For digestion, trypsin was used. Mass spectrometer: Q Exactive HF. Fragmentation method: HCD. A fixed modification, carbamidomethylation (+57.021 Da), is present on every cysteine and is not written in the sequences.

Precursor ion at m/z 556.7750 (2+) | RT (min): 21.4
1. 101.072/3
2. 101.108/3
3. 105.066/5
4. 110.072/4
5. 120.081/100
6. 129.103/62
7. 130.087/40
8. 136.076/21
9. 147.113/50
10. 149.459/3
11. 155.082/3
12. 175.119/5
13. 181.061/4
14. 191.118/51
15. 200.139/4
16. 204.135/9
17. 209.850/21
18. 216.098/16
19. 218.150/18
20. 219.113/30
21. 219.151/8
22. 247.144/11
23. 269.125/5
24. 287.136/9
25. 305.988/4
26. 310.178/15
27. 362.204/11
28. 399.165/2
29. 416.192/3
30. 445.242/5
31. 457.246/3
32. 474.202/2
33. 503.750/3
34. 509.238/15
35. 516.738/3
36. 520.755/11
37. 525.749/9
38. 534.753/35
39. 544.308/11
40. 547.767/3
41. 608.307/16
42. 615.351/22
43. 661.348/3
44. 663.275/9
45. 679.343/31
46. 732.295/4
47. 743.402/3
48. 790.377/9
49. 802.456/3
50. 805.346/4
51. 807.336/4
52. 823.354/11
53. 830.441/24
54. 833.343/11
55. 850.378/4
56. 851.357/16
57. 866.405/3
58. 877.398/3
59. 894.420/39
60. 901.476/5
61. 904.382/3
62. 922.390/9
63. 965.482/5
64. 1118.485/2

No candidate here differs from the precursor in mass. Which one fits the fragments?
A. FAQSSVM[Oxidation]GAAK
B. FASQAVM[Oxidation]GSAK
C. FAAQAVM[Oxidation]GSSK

Select B (FASQAVM[Oxidation]GSAK). b and y ion matches: 6 for A, 8 for B and 4 for C.

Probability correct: 99%
Labelled peaks:
147.113 y1
218.150 y2
362.204 y4
509.238 y5
608.307 y6
679.343 y7
965.482 y10
219.113 b2
129.103 y1-H2O
130.087 y1-NH3
200.139 y2-H2O
445.242 y5-CH4SO
544.308 y6-CH4SO
743.402 y8-CH4SO
790.377 y8-NH3
830.441 y9-CH4SO
901.476 y10-CH4SO
416.192 b4-H2O
191.118 a2
547.767 parent-H2O++
216.098 int(SQ)
269.125 int(ASQ-H2O)
287.136 int(ASQ)
101.072 Imm-Q
101.108 Imm-K
120.081 Imm-F